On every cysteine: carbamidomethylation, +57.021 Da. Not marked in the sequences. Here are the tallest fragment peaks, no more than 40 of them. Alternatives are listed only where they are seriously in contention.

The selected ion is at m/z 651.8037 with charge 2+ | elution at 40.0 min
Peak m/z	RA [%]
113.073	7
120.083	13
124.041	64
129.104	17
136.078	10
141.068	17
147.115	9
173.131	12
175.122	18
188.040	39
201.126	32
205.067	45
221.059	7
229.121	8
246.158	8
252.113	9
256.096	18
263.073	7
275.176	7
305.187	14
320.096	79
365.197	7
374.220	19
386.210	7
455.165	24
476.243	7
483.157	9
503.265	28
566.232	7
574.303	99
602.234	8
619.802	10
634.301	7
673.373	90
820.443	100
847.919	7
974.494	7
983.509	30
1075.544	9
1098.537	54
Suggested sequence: GM[Oxidation]DYFVAEQAR
Assignment confidence: 99%
Close rivals: none close
Modified residues: oxidation on M2 | Molecular formula: C56H83N15O19S | Calculated monoisotopic mass: 1301.5710 Da | Error: +16.7 ppm | Matched intensity: 71% | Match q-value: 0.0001 | Protein match: Phenylalanine--tRNA ligase beta subunit (pheT, A0A1D2L887) | Residues the ladder does not order: G1-M2
Ion assignments:
175.122: y1 +R
246.158: y2 +A
374.220: y3 +Q
503.265: y4 +E
574.303: y5 +A
673.373: y6 +V
820.443: y7 +F
983.509: y8 +Y
1098.537: y9 +D
205.067: b2 +GM[Oxidation]
320.096: b3 +D
483.157: b4 +Y
141.068: b2-CH4SO
256.096: b3-CH4SO
566.232: b5-CH4SO
455.165: a4
619.802: parent-CH4SO++
263.073: int. M[Oxidation]D
120.083: immonium F
136.078: immonium Y

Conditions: Conditions of this sample: material: bacterial cells; medium: meat simulation medium; time: exponential growth phase. Peptides were generated by digestion with trypsin. Acquisition: HCD on Q Exactive HF-X.